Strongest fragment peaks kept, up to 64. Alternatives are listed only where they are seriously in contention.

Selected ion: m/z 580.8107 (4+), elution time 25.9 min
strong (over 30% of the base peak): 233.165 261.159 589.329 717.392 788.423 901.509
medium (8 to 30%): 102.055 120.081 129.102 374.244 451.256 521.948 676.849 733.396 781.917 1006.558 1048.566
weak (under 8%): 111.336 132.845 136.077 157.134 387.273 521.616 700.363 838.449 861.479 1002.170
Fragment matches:
Imm-E: 102.055
y1-H2O: 129.102
y14³⁺: 521.616
y14³⁺ 13C: 521.948
y12²⁺: 676.849
y13²⁺: 733.396
y14²⁺: 781.917
y9: 1006.558
Assignment: VDLSTLEPLTAC(pam)PHSPDKVVK - long shot
Precursor neutral mass: 2319.214 Da

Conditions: The sample derives from Eubacterium maltosivorans. Eubacterium maltosivorans, a human gut bacterium, was grown on different quaternary amines (carnitine, choline, betaine) and a further condition to identify proteins such as trimethylamine methyltransferases and bacterial microcompartment proteins involved in their degradation. Each condition was done in two biological replicates and analysed by shotgun proteomics. Digestion was done with trypsin. The measurements used Orbitrap Exploris 480 as the mass spectrometer and HCD for fragmentation.